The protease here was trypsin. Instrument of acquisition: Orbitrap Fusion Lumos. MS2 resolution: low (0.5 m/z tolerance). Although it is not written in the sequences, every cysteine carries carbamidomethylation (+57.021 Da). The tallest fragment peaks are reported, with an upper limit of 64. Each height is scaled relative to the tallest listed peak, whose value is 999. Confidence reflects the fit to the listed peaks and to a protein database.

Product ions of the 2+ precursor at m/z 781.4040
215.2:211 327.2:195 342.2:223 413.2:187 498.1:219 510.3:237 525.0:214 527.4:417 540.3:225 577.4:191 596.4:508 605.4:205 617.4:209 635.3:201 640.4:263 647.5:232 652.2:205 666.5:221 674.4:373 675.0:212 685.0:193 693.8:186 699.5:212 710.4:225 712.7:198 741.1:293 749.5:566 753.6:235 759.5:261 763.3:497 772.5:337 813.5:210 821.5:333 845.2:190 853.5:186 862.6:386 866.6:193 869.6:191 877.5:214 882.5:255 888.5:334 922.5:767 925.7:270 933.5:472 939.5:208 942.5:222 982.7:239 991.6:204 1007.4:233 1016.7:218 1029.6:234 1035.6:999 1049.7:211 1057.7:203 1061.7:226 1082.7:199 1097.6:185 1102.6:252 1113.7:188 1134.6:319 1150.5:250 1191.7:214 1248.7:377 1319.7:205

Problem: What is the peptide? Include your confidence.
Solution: SLLNVITFGAFGHEG
Estimated confidence: confident, 99%

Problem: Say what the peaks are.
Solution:
mz,ion
342.2,y3
617.4,y6
674.4,y7
821.5,y8
922.5,y9
1035.6,y10
1134.6,y11
1248.7,y12
527.4,b5
640.4,b6
888.5,b8
1016.7,b10
510.3,b5-17
772.5,p-18^2+

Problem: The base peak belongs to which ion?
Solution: mz=1035.6; ion=y10; description=the last 10 residues (ITFGAFGHEG), charge 1+

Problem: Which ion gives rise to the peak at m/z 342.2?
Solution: m/z: 342.2 | Ion: y3 | Description: the last 3 residues (HEG), charge 1+